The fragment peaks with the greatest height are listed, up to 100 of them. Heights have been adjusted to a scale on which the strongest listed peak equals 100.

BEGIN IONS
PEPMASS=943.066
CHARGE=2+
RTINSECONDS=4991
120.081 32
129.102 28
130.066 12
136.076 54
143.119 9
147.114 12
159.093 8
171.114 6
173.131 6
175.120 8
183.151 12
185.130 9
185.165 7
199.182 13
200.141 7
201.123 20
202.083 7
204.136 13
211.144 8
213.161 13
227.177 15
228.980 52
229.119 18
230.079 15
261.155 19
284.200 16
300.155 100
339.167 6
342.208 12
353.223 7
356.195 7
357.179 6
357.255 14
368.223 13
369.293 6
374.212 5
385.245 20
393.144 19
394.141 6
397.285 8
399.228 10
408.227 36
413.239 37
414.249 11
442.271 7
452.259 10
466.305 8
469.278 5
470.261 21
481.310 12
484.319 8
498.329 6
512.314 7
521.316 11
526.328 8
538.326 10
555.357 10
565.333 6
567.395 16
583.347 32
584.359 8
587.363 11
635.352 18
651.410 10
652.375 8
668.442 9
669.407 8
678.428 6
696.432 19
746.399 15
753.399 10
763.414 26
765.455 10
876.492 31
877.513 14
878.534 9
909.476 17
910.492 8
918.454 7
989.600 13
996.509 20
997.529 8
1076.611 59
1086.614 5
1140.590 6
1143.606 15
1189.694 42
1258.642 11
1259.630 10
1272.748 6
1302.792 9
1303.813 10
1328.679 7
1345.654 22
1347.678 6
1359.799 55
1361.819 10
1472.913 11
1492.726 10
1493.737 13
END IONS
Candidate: IADLLGLLSILQNIFGGK - 90%
PTMs: none
Calculated monoisotopic mass: 1884.1084 Da
Explained intensity: 54%
Bond coverage: 15 of 17
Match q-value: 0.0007
Fragment annotation:
120.081  imm(F)
129.102  y1-H2O
143.119  int(LG-CO)
147.114  y1
171.114  int(LG)
173.131  int(LS-CO)
185.130  b2
199.182  int(LL-CO)
201.123  int(LS)
204.136  y2
227.177  int(LL)
229.119  int(DL)
261.155  y3
284.200  int(LLG)
300.155  b3
356.195  int(LQN)
385.245  a4
397.285  int(LLGL)
399.228  int(DLLG)
408.227  y4
413.239  b4
442.271  int(SILQ)
469.278  int(ILQN)
498.329  a5
521.316  y5
526.328  b5
565.333  b6-H2O
583.347  b6
635.352  y6
668.442  a7
678.428  b7-H2O
696.432  b7
763.414  y7
876.492  y8
877.513  y17-H2O^2
878.534  b9-H2O
1076.611  y10
1189.694  y11
1302.792  y12
1359.799  y13
1472.913  y14

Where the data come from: Recorded for this sample: organism: Metallosphaera javensis and Candidatus Micrarchaeota ARM-1; material: whole cells; treatment: co-culture with symbiont ARM-1. Protease: trypsin. How were the spectra acquired? On Orbitrap Exploris 480, using HCD.